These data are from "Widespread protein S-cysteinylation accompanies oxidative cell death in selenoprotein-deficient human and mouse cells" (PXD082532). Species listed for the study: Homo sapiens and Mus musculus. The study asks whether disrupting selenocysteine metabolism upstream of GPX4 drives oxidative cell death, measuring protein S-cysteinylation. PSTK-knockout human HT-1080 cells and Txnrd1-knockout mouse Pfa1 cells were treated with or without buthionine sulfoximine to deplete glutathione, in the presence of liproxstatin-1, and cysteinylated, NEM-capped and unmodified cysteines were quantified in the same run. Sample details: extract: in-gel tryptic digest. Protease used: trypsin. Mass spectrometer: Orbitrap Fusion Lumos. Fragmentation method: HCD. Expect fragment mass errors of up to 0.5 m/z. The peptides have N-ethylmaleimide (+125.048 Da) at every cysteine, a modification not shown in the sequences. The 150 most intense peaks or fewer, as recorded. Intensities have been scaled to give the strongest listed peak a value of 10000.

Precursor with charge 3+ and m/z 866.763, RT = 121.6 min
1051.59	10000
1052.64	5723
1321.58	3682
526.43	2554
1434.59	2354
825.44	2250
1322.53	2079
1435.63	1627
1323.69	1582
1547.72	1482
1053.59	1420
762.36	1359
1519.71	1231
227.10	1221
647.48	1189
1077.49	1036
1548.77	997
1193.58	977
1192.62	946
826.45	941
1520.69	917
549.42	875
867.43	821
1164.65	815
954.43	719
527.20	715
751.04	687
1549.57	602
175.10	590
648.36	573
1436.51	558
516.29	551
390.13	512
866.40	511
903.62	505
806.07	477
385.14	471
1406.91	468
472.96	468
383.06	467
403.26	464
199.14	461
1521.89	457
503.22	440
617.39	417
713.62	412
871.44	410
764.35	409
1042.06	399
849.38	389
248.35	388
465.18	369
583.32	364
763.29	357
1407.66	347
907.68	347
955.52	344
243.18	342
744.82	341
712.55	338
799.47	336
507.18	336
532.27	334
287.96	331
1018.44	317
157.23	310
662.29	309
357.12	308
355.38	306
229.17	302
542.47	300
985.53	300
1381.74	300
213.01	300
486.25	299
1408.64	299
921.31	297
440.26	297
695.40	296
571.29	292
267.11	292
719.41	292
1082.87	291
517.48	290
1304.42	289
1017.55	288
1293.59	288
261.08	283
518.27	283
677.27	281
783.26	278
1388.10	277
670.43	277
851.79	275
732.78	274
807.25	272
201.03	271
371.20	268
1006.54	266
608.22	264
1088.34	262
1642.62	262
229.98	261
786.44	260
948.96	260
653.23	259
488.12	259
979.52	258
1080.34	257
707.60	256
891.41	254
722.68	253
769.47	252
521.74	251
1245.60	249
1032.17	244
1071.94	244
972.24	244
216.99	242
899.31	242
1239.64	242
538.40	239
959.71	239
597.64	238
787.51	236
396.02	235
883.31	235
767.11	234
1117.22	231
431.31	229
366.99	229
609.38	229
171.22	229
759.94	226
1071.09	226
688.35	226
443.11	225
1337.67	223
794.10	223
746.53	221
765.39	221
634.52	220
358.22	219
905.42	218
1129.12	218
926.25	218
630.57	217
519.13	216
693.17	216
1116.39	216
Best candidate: RVFIMDSCDELIPEYLNFIR - very strong
Mods: only the fixed ones
Formula: C118H180N28O34S2
Monoisotopic mass: 2597.2658 Da
Bond coverage: 14 of 19
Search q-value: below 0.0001
Marked peaks: y8 = 1051.59, y8+i = 1052.64, b10 = 1321.58, y8(2+) = 526.43, b11 = 1434.59, y6 = 825.44, b10+i = 1322.53, b11+i = 1435.63, b12 = 1547.72, b6 = 762.36, a12 = 1519.71, b5 = 647.48, b8 = 1077.49, b12+i = 1548.77, b9 = 1192.62, y6+i = 826.45, y4 = 549.42, y9 = 1164.65, y7 = 954.43, y1 = 175.10, b5+i = 648.36, b4 = 516.29, b3 = 403.26, b7 = 849.38, b6+i = 763.29, y7+i = 955.52